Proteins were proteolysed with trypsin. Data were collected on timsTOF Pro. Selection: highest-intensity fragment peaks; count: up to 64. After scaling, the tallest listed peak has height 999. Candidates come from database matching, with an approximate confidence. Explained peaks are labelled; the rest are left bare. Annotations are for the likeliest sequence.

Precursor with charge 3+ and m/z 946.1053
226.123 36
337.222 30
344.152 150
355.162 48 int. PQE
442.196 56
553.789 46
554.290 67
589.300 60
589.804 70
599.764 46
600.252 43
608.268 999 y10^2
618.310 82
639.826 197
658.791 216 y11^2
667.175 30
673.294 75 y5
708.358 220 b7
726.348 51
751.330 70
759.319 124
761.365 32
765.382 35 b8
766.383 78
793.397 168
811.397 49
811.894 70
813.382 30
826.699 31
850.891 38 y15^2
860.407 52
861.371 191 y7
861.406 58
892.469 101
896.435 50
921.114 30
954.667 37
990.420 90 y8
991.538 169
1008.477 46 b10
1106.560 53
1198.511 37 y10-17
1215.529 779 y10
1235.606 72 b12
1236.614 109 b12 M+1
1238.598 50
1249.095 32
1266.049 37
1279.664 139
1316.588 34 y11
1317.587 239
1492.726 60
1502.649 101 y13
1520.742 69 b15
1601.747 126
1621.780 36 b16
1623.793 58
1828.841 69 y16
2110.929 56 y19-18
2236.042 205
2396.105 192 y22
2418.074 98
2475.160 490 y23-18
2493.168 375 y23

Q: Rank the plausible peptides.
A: DDLPPGLGGWQVVDATPQETSDGYYR - 99%

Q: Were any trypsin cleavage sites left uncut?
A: No missed sites.